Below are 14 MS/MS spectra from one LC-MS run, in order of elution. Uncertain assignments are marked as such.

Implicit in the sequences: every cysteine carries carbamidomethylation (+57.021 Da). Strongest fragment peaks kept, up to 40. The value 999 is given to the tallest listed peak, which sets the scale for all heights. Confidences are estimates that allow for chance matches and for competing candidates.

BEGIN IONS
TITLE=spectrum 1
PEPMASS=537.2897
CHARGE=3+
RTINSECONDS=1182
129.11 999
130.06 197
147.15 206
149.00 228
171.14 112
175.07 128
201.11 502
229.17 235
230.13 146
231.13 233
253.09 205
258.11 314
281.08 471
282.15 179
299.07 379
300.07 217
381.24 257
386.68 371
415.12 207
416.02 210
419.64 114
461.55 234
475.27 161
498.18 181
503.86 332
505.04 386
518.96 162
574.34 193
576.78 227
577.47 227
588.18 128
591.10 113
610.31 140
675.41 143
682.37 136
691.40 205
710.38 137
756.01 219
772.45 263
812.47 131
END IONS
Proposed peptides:
#1 VETKHDKPTVAEQK, 99%
PTMs: none
Stretches of unproven order: T3-K4, H5-D6, A11-Q13
Labelled peaks: y1-H2O at 129.11 | a2 at 201.11 | y7²⁺ at 386.68 | y7 at 772.45 | b2 at 229.17 | y12³⁺ at 461.55 | y10²⁺ at 576.78 | y13²⁺ at 756.01 | y1 at 147.15 | y12²⁺ at 691.40 | y5 at 574.34 | b9²⁺ at 518.96 | y4 at 475.27 | y6 at 675.41 | b6 at 710.38 | a6 or y12-H2O²⁺ at 682.37 | b7²⁺ at 419.64

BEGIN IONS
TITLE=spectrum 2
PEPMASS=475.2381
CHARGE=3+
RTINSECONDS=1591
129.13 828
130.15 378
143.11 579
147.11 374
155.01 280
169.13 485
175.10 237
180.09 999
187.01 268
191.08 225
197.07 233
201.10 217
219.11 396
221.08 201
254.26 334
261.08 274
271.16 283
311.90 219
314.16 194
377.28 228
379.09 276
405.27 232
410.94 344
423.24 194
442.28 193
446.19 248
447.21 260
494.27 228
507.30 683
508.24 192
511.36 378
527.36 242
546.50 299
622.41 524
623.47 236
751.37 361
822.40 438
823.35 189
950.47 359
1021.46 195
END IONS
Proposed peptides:
#1 IM[Oxidation]AAAGAAEDGFRK, 99%
PTMs: oxidation on M2
Stretches of unproven order: I1-M2, G11-R13
Labelled peaks: y1-H2O at 129.13 | y4 at 507.30 | y5 at 622.41 | y7 at 822.40 | y10²⁺ at 511.36 | y1 at 147.11 | y6 at 751.37 | y9 at 950.47 | y4²⁺ at 254.26 | b2 at 261.08 | y8²⁺ at 447.21 | a5 at 446.19 | y5 iso1 at 623.47 | y10 at 1021.46 | b3-H2O at 314.16 | y4 iso1 at 508.24 | y7 iso1 at 823.35

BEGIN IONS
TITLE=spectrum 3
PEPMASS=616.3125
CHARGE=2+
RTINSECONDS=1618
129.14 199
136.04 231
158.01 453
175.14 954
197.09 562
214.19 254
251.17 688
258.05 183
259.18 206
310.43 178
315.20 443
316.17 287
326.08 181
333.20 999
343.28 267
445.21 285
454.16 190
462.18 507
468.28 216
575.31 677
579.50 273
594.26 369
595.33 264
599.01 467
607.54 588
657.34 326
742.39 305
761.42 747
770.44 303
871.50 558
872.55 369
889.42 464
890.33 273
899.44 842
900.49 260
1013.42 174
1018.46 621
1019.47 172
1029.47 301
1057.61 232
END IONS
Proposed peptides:
#1 GREQWIEGTR, 99%
PTMs: none
Stretches of unproven order: G1-R2, G8-T9
Labelled peaks: y3 at 333.20 | y1 at 175.14 | b7 at 899.44 | y6 at 761.42 | y5 at 575.31 | y8 at 1018.46 | parent-H2O²⁺ at 607.54 | b2-NH3 at 197.09 | y4 at 462.18 | y7 at 889.42 | a3 at 315.20 | b5 at 657.34 | b6 at 770.44 | y4-NH3 or y7²⁺ at 445.21 | y7 iso1 at 890.33 | b3 at 343.28 | b7 iso1 at 900.49 | b2 at 214.19 | b9 at 1057.61 | y2-NH3 at 259.18 | b4-NH3 at 454.16 | b3-NH3 at 326.08 | y8 iso1 at 1019.47

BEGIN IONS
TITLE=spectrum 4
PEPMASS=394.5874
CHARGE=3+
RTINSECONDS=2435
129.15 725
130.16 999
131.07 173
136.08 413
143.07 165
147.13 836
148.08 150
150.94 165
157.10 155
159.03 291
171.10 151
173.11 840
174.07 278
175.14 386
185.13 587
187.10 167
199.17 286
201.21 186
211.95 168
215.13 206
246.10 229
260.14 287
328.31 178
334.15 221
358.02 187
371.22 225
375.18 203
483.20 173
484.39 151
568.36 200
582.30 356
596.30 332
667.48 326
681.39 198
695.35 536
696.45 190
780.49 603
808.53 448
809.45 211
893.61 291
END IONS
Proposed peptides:
#1 IVDRPNLLIK selected as M+1, 25%
#2 RIAVILNGLGR, 25%
#3 anything else, 50%
The fragments do not clearly separate these candidates.
Labelled peaks (first sequence): y1 at 147.13 | y1-H2O at 129.15 | a2 at 185.13 | b6 at 695.35 | b7 at 808.53 | y2 at 260.14 | b7 iso1 at 809.45 | b6 iso1 at 696.45 | b3 at 328.31 | y3²⁺ at 187.10

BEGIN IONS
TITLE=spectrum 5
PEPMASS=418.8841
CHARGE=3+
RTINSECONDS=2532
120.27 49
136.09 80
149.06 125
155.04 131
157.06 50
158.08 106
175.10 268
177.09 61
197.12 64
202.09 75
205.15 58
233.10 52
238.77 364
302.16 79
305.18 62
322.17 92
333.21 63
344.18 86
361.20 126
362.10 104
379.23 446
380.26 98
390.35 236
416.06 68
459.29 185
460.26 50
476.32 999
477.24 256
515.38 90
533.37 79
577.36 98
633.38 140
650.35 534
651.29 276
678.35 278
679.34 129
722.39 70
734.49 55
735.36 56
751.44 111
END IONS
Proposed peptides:
#1 RGFGPYTPGFR, 99%
PTMs: none
Stretches of unproven order: R1-F3, G4-P5
Labelled peaks: y4 at 476.32 | y3 at 379.23 | y4²⁺ at 238.77 | b6 at 678.35 | y1 at 175.10 | y4 iso1 at 477.24 | b7²⁺ at 390.35 | y4-NH3 at 459.29 | b6 iso1 at 679.34 | b3 at 361.20 | y1-NH3 at 158.08 | y3 iso1 at 380.26 | y5 at 577.36 | y2 at 322.17 | b5 at 515.38 | b3-NH3 at 344.18 | Imm-Y at 136.09 | y6-H2O at 722.39 | b2-NH3 at 197.12 | a3 at 333.21 | y2-NH3 at 305.18 | y1-H2O at 157.06 | y4-NH3 iso1 at 460.26

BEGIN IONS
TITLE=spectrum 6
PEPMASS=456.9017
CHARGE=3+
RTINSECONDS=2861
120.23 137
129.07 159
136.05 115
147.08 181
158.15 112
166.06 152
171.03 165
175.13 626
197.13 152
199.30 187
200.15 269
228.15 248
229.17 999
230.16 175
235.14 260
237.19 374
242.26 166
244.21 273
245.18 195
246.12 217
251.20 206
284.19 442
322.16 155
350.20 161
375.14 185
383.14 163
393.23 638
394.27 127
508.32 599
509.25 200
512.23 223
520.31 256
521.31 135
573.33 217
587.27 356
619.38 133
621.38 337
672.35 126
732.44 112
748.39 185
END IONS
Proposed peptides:
#1 VHPGEVELDFAR, 99%
PTMs: none
Stretches of unproven order: V1-H2, P3-E5
Labelled peaks: y2-NH3 at 229.17 | y3 at 393.23 | y1 at 175.13 | y4 at 508.32 | b2 at 237.19 | y5 at 621.38 | b5 at 520.31 | y2-H2O at 228.15 | y2 at 246.12 | y4 iso1 at 509.25 | b7 at 748.39 | y3²⁺ at 197.13 | Imm-F at 120.23 | b6 at 619.38 | y3 iso1 at 394.27 | y6-H2O at 732.44 | y1-NH3 at 158.15

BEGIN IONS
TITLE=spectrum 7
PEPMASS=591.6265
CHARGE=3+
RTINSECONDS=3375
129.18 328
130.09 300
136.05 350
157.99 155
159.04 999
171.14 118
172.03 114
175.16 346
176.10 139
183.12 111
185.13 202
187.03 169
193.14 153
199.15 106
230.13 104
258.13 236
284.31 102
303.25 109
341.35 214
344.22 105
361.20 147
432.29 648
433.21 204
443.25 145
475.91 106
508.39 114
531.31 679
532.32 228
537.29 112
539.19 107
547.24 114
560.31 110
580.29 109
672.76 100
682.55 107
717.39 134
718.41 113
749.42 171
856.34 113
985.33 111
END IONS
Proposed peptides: none found

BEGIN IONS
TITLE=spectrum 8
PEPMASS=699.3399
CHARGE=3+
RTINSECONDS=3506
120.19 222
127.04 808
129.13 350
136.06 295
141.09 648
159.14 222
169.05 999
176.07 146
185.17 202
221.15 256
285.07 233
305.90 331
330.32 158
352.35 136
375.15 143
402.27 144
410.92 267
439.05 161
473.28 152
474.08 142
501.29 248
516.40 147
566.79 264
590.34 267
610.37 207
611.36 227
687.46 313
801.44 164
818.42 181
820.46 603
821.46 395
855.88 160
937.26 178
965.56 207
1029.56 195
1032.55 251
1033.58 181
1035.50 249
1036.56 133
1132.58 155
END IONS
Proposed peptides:
#1 M[Oxidation]HTLGM[Oxidation]DFVPDPIHAGGLR, 99%
PTMs: oxidation on M1 and oxidation on M6
Stretches of unproven order: M1-H2, L4-M6, P10-D11, G16-R19
Labelled peaks: y8 at 820.46 | y8 iso1 at 821.46 | y6²⁺ at 305.90 | b12²⁺ at 687.46 | y8²⁺ at 410.92 | y11²⁺ at 566.79 | y10 at 1032.55 | b2 at 285.07 | Imm-F at 120.19 | y6 at 610.37 | b7 at 818.42 | y10 iso1 at 1033.58 | y16²⁺ at 855.88 | y5 at 473.28 | y4 at 402.27 | b6²⁺ at 352.35

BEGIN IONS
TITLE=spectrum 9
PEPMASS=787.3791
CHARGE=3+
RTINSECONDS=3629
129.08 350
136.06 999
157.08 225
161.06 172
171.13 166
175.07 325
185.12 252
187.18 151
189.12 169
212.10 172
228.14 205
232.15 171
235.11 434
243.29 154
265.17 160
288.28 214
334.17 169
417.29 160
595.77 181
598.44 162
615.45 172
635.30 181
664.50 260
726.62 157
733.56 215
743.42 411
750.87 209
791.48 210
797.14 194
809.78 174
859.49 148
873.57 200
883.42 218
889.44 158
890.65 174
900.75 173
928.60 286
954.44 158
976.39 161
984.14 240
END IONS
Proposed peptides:
#1 TSYTYYPHTAEVGM[Oxidation]GAVVELR, 90%
PTMs: oxidation on M14
Stretches of unproven order: T1-S2, Y3-T4, P7-G13, G15-A16
Labelled peaks: Imm-Y at 136.06 | y7 at 743.42 | y1 at 175.07 | y1-H2O at 157.08 | y2 at 288.28 | y15²⁺ at 791.48 | y8 at 890.65 | b14²⁺ at 809.78 | a2 at 161.06 | y5 at 615.45 | b2 at 189.12 | b3-H2O at 334.17 | b2-H2O at 171.13 | y5-NH3 or b5-H2O at 598.44 | y3 at 417.29 | y17²⁺ at 954.44

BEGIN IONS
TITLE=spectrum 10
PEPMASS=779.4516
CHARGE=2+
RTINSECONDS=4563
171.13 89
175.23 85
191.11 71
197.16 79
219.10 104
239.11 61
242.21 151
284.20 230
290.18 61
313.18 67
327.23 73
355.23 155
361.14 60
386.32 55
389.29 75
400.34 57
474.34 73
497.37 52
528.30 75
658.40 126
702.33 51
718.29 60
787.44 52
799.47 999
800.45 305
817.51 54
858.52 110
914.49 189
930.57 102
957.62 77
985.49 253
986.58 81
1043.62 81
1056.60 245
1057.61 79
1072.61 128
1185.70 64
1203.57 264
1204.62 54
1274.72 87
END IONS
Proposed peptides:
#1 AGATTLILVTNTVAGR, 90%
PTMs: none
Stretches of unproven order: A1-L6, T10-G15
Labelled peaks: y8-H2O at 799.47 | y8-H2O iso1 at 800.45 | b4-NH3 at 284.20 | y9 at 930.57 | y1 at 175.23 | y10 at 1043.62 | y7 at 718.29 | y8-H2O²⁺ at 400.34 | y8 at 817.51 | b6-H2O at 497.37

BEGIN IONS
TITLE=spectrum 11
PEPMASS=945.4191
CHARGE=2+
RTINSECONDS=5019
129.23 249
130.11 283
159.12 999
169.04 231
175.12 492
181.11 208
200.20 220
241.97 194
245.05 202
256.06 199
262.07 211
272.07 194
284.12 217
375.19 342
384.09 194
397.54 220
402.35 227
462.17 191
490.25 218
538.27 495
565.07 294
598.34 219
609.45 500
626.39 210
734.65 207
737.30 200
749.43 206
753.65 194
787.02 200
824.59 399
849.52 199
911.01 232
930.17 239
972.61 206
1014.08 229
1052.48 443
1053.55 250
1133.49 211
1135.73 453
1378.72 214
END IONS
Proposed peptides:
#1 WNM[Oxidation]GWM[Oxidation]NDTLAYISR, 90%
PTMs: oxidation on M3 and oxidation on M6
Stretches of unproven order: W1-M6, N7-L10
Labelled peaks: y5 at 609.45 | y4 at 538.27 | y1 at 175.12 | y9 at 1052.48 | y3 at 375.19 | y9 iso1 at 1053.55 | b2-NH3 at 284.12 | y2 at 262.07 | y2-NH3 at 245.05

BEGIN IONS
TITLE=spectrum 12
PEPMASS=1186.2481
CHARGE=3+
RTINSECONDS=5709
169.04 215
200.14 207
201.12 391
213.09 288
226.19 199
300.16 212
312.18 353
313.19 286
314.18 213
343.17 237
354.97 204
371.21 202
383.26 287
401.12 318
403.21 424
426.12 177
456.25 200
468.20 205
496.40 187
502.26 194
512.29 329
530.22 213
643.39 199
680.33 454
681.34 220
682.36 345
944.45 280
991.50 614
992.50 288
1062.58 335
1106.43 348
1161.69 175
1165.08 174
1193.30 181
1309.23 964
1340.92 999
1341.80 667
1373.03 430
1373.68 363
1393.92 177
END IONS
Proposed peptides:
#1 ETVAELGLPVVVRPSFTM[Oxidation]GGLGSGM[Oxidation]AYSAEDVER, 60%
#2 anything else, 40%
Labelled peaks: b10-H2O or b19-H2O²⁺ at 991.50 | y26²⁺ at 1373.03 | y3 at 403.21 | b4²⁺ at 201.12 | b3-H2O at 312.18 | b13²⁺ or b7-H2O at 682.36 | b5-H2O at 512.29 | b4 at 401.12 | b2-H2O at 213.09 | b4-H2O at 383.26 | b5 at 530.22 | b6 at 643.39 | a5 at 502.26

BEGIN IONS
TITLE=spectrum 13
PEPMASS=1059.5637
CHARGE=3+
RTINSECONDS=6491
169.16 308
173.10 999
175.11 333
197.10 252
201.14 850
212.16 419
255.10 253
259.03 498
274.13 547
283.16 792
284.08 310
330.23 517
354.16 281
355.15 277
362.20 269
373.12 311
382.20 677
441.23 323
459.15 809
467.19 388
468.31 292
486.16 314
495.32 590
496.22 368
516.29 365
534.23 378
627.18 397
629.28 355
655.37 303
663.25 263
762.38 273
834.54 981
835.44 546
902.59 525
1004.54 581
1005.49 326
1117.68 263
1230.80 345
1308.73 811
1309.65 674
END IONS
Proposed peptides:
#1 SLEEIGVDTIFGIPGGAVLPVYDPLFDSKK, 60%
#2 anything else, 40%
Labelled peaks: a2 at 173.10 | y7 at 834.54 | b2 at 201.14 | y11 at 1308.73 | b4 at 459.15 | y11 iso1 at 1309.65 | y7 iso1 at 835.44 | b3 at 330.23 | b6 at 629.28 | b4-H2O at 441.23 | y3 at 362.20

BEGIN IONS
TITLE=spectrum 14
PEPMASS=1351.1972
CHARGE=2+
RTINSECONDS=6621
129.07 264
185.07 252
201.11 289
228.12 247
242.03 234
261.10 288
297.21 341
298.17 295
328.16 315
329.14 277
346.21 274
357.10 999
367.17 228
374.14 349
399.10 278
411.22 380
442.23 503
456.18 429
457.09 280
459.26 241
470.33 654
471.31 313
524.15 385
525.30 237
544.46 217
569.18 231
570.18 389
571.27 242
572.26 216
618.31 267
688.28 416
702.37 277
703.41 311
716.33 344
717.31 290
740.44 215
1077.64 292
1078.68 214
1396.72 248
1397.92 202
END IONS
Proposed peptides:
#1 AGLDIVFVPEAYSFDAVSGLGYLAAR, 90%
PTMs: none
Stretches of unproven order: A1-G2, V8-D15, A16-R26
Labelled peaks: b4 at 357.10 | b5 at 470.33 | a5 at 442.23 | b7 at 716.33 | y11 at 1077.64 | b2 at 129.07 | y2-H2O at 228.12 | b3 at 242.03 | b6 at 569.18 | y11 iso1 at 1078.68

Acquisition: Sample from Mycolicibacterium smegmatis. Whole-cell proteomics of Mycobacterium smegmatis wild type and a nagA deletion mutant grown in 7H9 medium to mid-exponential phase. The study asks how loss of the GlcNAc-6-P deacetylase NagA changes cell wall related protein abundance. enzyme=trypsin. Recorded on Orbitrap Fusion. Expect fragment mass errors of up to 0.5 m/z.